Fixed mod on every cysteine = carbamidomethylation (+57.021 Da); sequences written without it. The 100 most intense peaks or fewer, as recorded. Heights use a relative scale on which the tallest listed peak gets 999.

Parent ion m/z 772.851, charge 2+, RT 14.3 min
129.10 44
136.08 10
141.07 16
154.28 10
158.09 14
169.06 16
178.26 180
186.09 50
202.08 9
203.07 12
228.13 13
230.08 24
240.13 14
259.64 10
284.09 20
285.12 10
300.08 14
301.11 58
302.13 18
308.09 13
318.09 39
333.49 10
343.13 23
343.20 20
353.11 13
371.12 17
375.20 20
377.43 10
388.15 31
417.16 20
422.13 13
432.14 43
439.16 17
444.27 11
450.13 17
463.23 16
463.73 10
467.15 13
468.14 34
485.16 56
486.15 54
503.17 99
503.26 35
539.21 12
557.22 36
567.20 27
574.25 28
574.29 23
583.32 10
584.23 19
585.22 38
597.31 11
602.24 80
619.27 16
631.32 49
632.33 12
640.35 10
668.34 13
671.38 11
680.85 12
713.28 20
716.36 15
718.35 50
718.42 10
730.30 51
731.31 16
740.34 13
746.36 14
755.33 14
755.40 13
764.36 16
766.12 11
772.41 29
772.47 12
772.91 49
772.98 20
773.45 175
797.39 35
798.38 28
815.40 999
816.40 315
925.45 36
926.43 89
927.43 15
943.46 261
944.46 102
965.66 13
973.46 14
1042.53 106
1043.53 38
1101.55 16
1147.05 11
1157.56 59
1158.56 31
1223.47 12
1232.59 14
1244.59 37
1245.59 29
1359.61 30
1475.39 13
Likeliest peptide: ANDSDVQPSGAQRAE, 99%
Modifications: none | Formula: C60H97N21O27 | Bonds covered: 11 of 14 | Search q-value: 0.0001 | Species: Homo sapiens | Precursor neutral mass: 1543.687 Da
Annotated peaks: 815.40 y8, 816.40 y8 13C, 943.46 y9, 1042.53 y10, 944.46 y9 13C, 503.17 b5, 926.43 y9-NH3, 602.24 b6, 1157.56 y11, 301.11 b3, 485.16 b5-H2O, 486.15 b5-NH3, 730.30 b7, 718.35 y7, 186.09 b2, 631.32 y6, 432.14 internal-NDSD, 318.09 internal-DSD, 1043.53 y10 13C, 585.22 b6-NH3, 1244.59 y12, 925.45 y9-H2O, 503.26 y4, 797.39 y8-H2O, 388.15 b4, 1158.56 y11 13C, 1359.61 y13, 1245.59 y12 13C, 798.38 y8-NH3, 574.25 a6, 230.08 internal-ND, 574.29 y5, 713.28 b7-NH3, 375.20 y3, 284.09 b3-NH3, 417.16 internal-DSDV, 584.23 b6-H2O, 302.13 internal-SDV, 371.12 b4-NH3, 169.06 b2-NH3, 463.23 y9-H2O++, 731.31 b7 13C, 927.43 y9-NH3 13C, 300.08 internal-DSD-H2O, 158.09 a2, 228.13 internal-VQ, 203.07 internal-DS, 463.73 y9-H2O++ 13C, 202.08 internal-ND-CO

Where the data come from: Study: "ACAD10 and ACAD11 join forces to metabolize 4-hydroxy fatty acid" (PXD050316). This one is from Homo sapiens. Sample details: material: cell lysate affinity pull-down; extract: anti-HA pull-down. For digestion, Glu-C was used. Fragmentation was carried out by HCD, with Orbitrap Fusion Lumos as the instrument.